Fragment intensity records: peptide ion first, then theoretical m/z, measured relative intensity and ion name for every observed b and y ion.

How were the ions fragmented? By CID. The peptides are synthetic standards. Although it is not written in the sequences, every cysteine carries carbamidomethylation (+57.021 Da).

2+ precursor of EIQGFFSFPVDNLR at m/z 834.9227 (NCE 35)
243.134, Intensität 1 b2 / 288.203, Intensität 1 y2
371.193, Intensität 2 b3 / 402.246, Intensität 2 y3
428.214, Intensität 1 b4 / 430.735, Intensität 1 y7++
474.251, Intensität 1 y8++ / 517.273, Intensität 6 y4
575.282, Intensität 7 b5 / 616.341, Intensität 1 y5
621.319, Intensität 1 y10++ / 649.830, Intensität 1 y11++
713.394, Intensität 100 y6 / 713.859, Intensität 100 y12++
722.351, Intensität 9 b6 / 770.401, Intensität 1 y13++
809.383, Intensität 9 b7 / 860.462, Intensität 26 y7
947.495, Intensität 37 y8 / 956.451, Intensität 18 b8
1053.504, Intensität 1 b9 / 1094.563, Intensität 44 y9
1152.572, Intensität 2 b10 / 1241.631, Intensität 5 y10
1267.599, Intensität 1 b11 / 1298.653, Intensität 13 y11
1381.642, Intensität 1 b12 / 1426.711, Intensität 1 y12
1494.726, Intensität 2 b13 / 1539.795, Intensität 1 y13

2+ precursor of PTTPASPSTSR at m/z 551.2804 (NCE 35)
175.119, Intensität 1 y1 / 199.108, Intensität 5 b2
262.151, Intensität 1 y2 / 274.145, Intensität 1 y5++
300.155, Intensität 11 b3 / 317.661, Intensität 1 y6++
353.180, Intensität 1 y7++ / 363.199, Intensität 1 y3
397.208, Intensität 1 b4 / 401.706, Intensität 11 y8++
450.231, Intensität 2 y4 / 452.230, Intensität 34 y9++
468.245, Intensität 2 b5 / 502.754, Intensität 1 y10++
547.283, Intensität 5 y5 / 634.315, Intensität 17 y6
652.330, Intensität 1 b7 / 705.353, Intensität 6 y7
739.362, Intensität 1 b8 / 802.405, Intensität 100 y8
840.410, Intensität 1 b9 / 903.453, Intensität 26 y9
927.442, Intensität 1 b10 / 1004.501, Intensität 3 y10

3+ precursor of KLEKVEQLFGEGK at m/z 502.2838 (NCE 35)
147.113, Intensität 1 y1 / 167.092, Intensität 1 y3++
186.118, Intensität 4 b3++ / 204.134, Intensität 33 y2
242.186, Intensität 3 b2 / 269.137, Intensität 1 y5++
325.679, Intensität 5 y6++ / 333.177, Intensität 2 y3
364.221, Intensität 3 b6++ / 371.229, Intensität 8 b3
389.708, Intensität 3 y7++ / 390.198, Intensität 14 y4
428.250, Intensität 5 b7++ / 454.230, Intensität 2 y8++
537.267, Intensität 32 y5 / 558.327, Intensität 5 b9++
567.811, Intensität 6 y10++ / 598.392, Intensität 7 b5
632.333, Intensität 33 y11++ / 650.351, Intensität 19 y6
651.359, Intensität 48 b11++ / 679.869, Intensität 4 b12++
688.875, Intensität 100 y12++ / 727.435, Intensität 4 b6
778.409, Intensität 9 y7 / 855.493, Intensität 1 b7
907.452, Intensität 5 y8 / 968.578, Intensität 1 b8
1006.520, Intensität 2 y9

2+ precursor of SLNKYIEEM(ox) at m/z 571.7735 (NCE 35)
166.053, Intensität 7 y1 / 201.123, Intensität 14 b2
295.096, Intensität 19 y2 / 315.166, Intensität 7 b3
424.138, Intensität 34 y3 / 443.261, Intensität 26 b4
471.715, Intensität 8 y7++ / 489.251, Intensität 2 b8++
528.258, Intensität 3 y8++ / 537.222, Intensität 20 y4
606.325, Intensität 12 b5 / 700.286, Intensität 54 y5
719.409, Intensität 100 b6 / 828.381, Intensität 12 y6
848.451, Intensität 50 b7 / 942.424, Intensität 66 y7
977.494, Intensität 35 b8

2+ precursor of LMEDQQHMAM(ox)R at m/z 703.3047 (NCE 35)
245.132, Intensität 9 b2 / 322.154, Intensität 11 y2
331.149, Intensität 20 y5++ / 374.174, Intensität 7 b3
393.191, Intensität 34 y3 / 395.178, Intensität 2 y6++
441.692, Intensität 6 b7++ / 459.208, Intensität 10 y7++
489.201, Intensität 22 b4 / 507.213, Intensität 2 b8++
516.721, Intensität 46 y8++ / 524.232, Intensität 77 y4
542.731, Intensität 4 b9++ / 581.242, Intensität 79 y9++
616.249, Intensität 9 b10++ / 617.260, Intensität 20 b5
646.763, Intensität 50 y10++ / 661.291, Intensität 100 y5
745.319, Intensität 20 b6 / 789.349, Intensität 47 y6
882.377, Intensität 60 b7 / 917.408, Intensität 55 y7
1013.418, Intensität 57 b8 / 1032.435, Intensität 26 y8
1084.455, Intensität 28 b9 / 1161.478, Intensität 36 y9
1231.490, Intensität 19 b10

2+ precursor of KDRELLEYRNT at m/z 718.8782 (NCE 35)
234.108, Intensität 1 y2 / 244.129, Intensität 1 b2
378.224, Intensität 1 b6++ / 390.210, Intensität 1 y3
398.203, Intensität 4 y6++ / 400.230, Intensität 5 b3
519.267, Intensität 2 y8++ / 524.277, Intensität 2 b8++
529.273, Intensität 11 b4 / 553.273, Intensität 53 y4
597.317, Intensität 100 y9++ / 602.328, Intensität 22 b9++
642.357, Intensität 6 b5 / 654.831, Intensität 19 y10++
659.349, Intensität 22 b10++ / 682.315, Intensität 12 y5
755.441, Intensität 7 b6 / 795.400, Intensität 4 y6
884.484, Intensität 57 b7 / 908.484, Intensität 9 y7
1037.526, Intensität 7 y8 / 1047.547, Intensität 3 b8
1193.627, Intensität 1 y9 / 1203.648, Intensität 1 b9
1308.654, Intensität 1 y10 / 1317.691, Intensität 1 b10

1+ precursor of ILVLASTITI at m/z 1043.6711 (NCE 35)
326.244, Intensität 3 b3 / 439.328, Intensität 4 b4
447.281, Intensität 1 y4 / 510.365, Intensität 27 b5
534.313, Intensität 3 y5 / 597.397, Intensität 16 b6
605.350, Intensität 6 y6 / 698.445, Intensität 52 b7
718.435, Intensität 8 y7 / 811.529, Intensität 100 b8
817.503, Intensität 4 y8 / 912.576, Intensität 62 b9
930.587, Intensität 4 y9

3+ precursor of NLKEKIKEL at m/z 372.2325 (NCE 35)
132.102, Intensität 5 y1 / 195.123, Intensität 1 y3++
228.134, Intensität 4 b2 / 243.140, Intensität 28 b4++
251.665, Intensität 6 y4++ / 261.145, Intensität 1 y2
307.187, Intensität 8 b5++ / 315.713, Intensität 34 y5++
356.229, Intensität 2 b3 / 363.729, Intensität 17 b6++
380.234, Intensität 1 y6++ / 389.239, Intensität 3 y3
427.777, Intensität 5 b7++ / 444.282, Intensität 32 y7++
485.272, Intensität 5 b4 / 492.298, Intensität 12 b8++
500.824, Intensität 54 y8++ / 502.324, Intensität 100 y4
613.367, Intensität 3 b5 / 630.419, Intensität 1 y5
726.451, Intensität 1 b6 / 759.461, Intensität 1 y6
854.546, Intensität 1 b7

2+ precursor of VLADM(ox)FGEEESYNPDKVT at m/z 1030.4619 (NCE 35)
347.229, Intensität 2 y3 / 399.224, Intensität 2 b4
462.256, Intensität 1 y4 / 526.748, Intensität 1 y9++
546.259, Intensität 3 b5 / 559.309, Intensität 27 y5
591.270, Intensität 1 y10++ / 673.352, Intensität 17 y6
684.302, Intensität 1 y12++ / 693.328, Intensität 5 b6
750.349, Intensität 2 b7 / 757.836, Intensität 1 y13++
831.354, Intensität 2 y14++ / 836.415, Intensität 6 y7
879.392, Intensität 8 b8 / 888.867, Intensität 9 y15++
921.399, Intensität 7 b16++ / 923.447, Intensität 12 y8
924.386, Intensität 25 y16++ / 970.933, Intensität 100 b17++
980.928, Intensität 4 y17++ / 1008.434, Intensität 7 b9
1052.490, Intensität 6 y9 / 1137.477, Intensität 11 b10
1181.532, Intensität 9 y10 / 1224.509, Intensität 4 b11
1310.575, Intensität 3 y11 / 1367.596, Intensität 19 y12
1387.572, Intensität 15 b12 / 1501.615, Intensität 44 b13
1514.665, Intensität 7 y13 / 1598.668, Intensität 1 b14
1661.700, Intensität 5 y14 / 1713.695, Intensität 5 b15
1776.727, Intensität 2 y15 / 1841.790, Intensität 1 b16
1847.764, Intensität 2 y16

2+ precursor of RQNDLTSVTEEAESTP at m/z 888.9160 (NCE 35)
285.167, Intensität 1 b2 / 304.150, Intensität 1 y3
399.210, Intensität 3 b3 / 433.193, Intensität 2 y4
504.230, Intensität 5 y5 / 508.262, Intensität 2 b9++
514.237, Intensität 5 b4 / 627.321, Intensität 11 b5
633.273, Intensität 6 y6 / 637.305, Intensität 9 b11++
672.823, Intensität 12 b12++ / 728.369, Intensität 33 b6
737.344, Intensität 61 b13++ / 762.315, Intensität 15 y7
780.860, Intensität 18 b14++ / 815.401, Intensität 15 b7
831.384, Intensität 100 b15++ / 863.363, Intensität 16 y8
914.469, Intensität 36 b8 / 962.431, Intensität 1 y9
1015.517, Intensität 12 b9 / 1049.463, Intensität 4 y10
1144.559, Intensität 13 b10 / 1150.511, Intensität 4 y11
1263.595, Intensität 2 y12 / 1273.602, Intensität 15 b11
1344.639, Intensität 9 b12 / 1378.622, Intensität 1 y13
1473.682, Intensität 10 b13 / 1492.665, Intensität 1 y14
1560.714, Intensität 8 b14 / 1620.724, Intensität 1 y15
1661.761, Intensität 3 b15

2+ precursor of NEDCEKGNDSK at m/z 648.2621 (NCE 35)
234.145, Intensität 41 y2 / 244.093, Intensität 8 b2
349.172, Intensität 4 y3 / 359.120, Intensität 6 b3
389.190, Intensität 1 y7++ / 417.158, Intensität 1 b7++
463.215, Intensität 4 y4 / 469.206, Intensität 15 y8++
474.180, Intensität 1 b8++ / 519.150, Intensität 4 b4
520.236, Intensität 40 y5 / 526.719, Intensität 44 y9++
575.209, Intensität 2 b10++ / 591.241, Intensität 15 y10++
648.193, Intensität 1 b5 / 648.331, Intensität 1 y6
776.288, Intensität 3 b6 / 777.374, Intensität 8 y7
833.309, Intensität 2 b7 / 937.404, Intensität 21 y8
947.352, Intensität 3 b8 / 1052.431, Intensität 23 y9
1062.379, Intensität 100 b9 / 1149.411, Intensität 7 b10
1181.474, Intensität 1 y10

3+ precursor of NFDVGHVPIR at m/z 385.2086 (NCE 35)
175.119, Intensität 21 y1 / 193.132, Intensität 2 y3++
242.666, Intensität 1 y4++ / 262.119, Intensität 18 b2
288.203, Intensität 2 y2 / 311.195, Intensität 5 y5++
335.651, Intensität 3 b6++ / 339.706, Intensität 22 y6++
377.146, Intensität 9 b3 / 385.185, Intensität 2 b7++
385.256, Intensität 2 y3 / 389.240, Intensität 5 y7++
446.754, Intensität 100 y8++ / 476.214, Intensität 2 b4
484.324, Intensität 4 y4 / 490.253, Intensität 1 b9++
520.288, Intensität 27 y9++ / 533.235, Intensität 1 b5
621.383, Intensität 1 y5 / 670.294, Intensität 1 b6
678.405, Intensität 1 y6 / 769.363, Intensität 1 b7
777.473, Intensität 1 y7 / 866.416, Intensität 1 b8

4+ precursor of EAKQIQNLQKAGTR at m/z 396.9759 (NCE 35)
138.587, Intensität 1 y2++ / 165.095, Intensität 1 b3++
167.098, Intensität 1 y3++ / 175.119, Intensität 1 y1
178.112, Intensität 1 y5+++ / 201.087, Intensität 1 b2
202.616, Intensität 1 y4++ / 220.798, Intensität 1 y6+++
229.124, Intensität 1 b4++ / 258.492, Intensität 1 y7+++
266.664, Intensität 1 y5++ / 285.666, Intensität 3 b5++
296.507, Intensität 2 y8+++ / 329.182, Intensität 1 b3
330.693, Intensität 11 y6++ / 333.188, Intensität 8 y3
339.193, Intensität 6 y9+++ / 387.235, Intensität 7 y7++
394.559, Intensität 1 b10+++ / 404.225, Intensität 1 y4
406.717, Intensität 1 b7++ / 418.238, Intensität 1 b11+++
419.574, Intensität 1 y11+++ / 437.246, Intensität 1 b12+++
444.257, Intensität 100 y8++ / 457.241, Intensität 1 b4
462.272, Intensität 3 y12+++ / 527.288, Intensität 1 b9++
532.320, Intensität 1 y5 / 564.828, Intensität 1 y10++
570.325, Intensität 2 b5 / 591.336, Intensität 1 b10++
626.854, Intensität 1 b11++ / 628.857, Intensität 1 y11++
655.365, Intensität 1 b12++ / 660.379, Intensität 1 y6
698.383, Intensität 1 b6 / 773.463, Intensität 1 y7
925.510, Intensität 1 b8

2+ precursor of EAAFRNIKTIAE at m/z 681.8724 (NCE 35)
201.087, Intensität 4 b2 / 219.098, Intensität 10 y2
272.124, Intensität 3 b3 / 332.182, Intensität 6 y3
345.172, Intensität 1 b6++ / 419.193, Intensität 2 b4
433.229, Intensität 11 y4 / 465.761, Intensität 9 b8++
472.780, Intensität 7 y8++ / 516.285, Intensität 46 b9++
546.314, Intensität 9 y9++ / 561.324, Intensität 19 y5
572.827, Intensität 54 b10++ / 575.294, Intensität 15 b5
581.833, Intensität 10 y10++ / 608.346, Intensität 57 b11++
617.351, Intensität 50 y11++ / 674.408, Intensität 5 y6
689.337, Intensität 9 b6 / 788.451, Intensität 6 y7
802.421, Intensität 94 b7 / 930.516, Intensität 100 b8
944.552, Intensität 22 y8 / 1031.563, Intensität 16 b9
1091.621, Intensität 4 y9 / 1144.647, Intensität 7 b10
1162.658, Intensität 3 y10 / 1215.684, Intensität 18 b11
1233.695, Intensität 1 y11